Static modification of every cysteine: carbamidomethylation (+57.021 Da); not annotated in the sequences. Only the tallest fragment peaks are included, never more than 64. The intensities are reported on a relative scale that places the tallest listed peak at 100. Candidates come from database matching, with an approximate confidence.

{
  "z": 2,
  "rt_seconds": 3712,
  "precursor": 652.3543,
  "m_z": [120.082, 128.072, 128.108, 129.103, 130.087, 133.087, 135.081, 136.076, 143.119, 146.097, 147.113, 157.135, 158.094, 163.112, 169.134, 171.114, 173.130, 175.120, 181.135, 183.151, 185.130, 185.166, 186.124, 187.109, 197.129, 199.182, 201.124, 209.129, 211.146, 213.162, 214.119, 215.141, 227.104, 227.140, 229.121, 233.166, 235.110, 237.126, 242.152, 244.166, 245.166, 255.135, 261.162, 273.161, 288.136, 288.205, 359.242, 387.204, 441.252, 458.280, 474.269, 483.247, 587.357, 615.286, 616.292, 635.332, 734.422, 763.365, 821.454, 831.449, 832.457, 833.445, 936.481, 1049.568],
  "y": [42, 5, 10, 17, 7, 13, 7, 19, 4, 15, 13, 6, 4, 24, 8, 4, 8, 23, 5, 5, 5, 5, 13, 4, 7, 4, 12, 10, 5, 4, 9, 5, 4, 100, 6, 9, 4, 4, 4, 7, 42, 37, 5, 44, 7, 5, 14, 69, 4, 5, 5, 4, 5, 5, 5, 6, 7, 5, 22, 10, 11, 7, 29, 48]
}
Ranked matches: {"(+26.02)-EVLDSFLDLAR": "70%", "something unlisted": "30%"}
Measured neutral mass: 1302.694 Da
Annotated peaks:
227.14,a2
1049.57,y9
120.08,imm F
255.14,b2
936.48,y8
175.12,y1
821.45,y7
359.24,y3
201.12,internal-LD-CO
233.17,internal-FL-CO
734.42,y6
229.12,internal-LD
157.14,internal-LA-CO
128.07,a1
185.13,internal-LA
261.16,internal-FL
587.36,y5
185.17,internal-VL-CO
474.27,y4
158.09,y1-NH3
235.11,internal-SF
237.13,b2-H2O
213.16,internal-VL
483.25,b4

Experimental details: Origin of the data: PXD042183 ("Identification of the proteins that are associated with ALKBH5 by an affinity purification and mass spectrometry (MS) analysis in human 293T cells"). The sample was taken from Homo sapiens. Sample conditions: strain: HEK293T; material: nuclear extract; genotype: overexpression of HA-tagged ALKBH5; treatment: anti-HA affinity purification (bait HA-ALKBH5); medium: DMEM with 10% fetal bovine serum; extract: anti-HA immunoprecipitate, in-gel. Proteins were cut into peptides with trypsin. MS2 spectra: HCD, acquired on Q Exactive.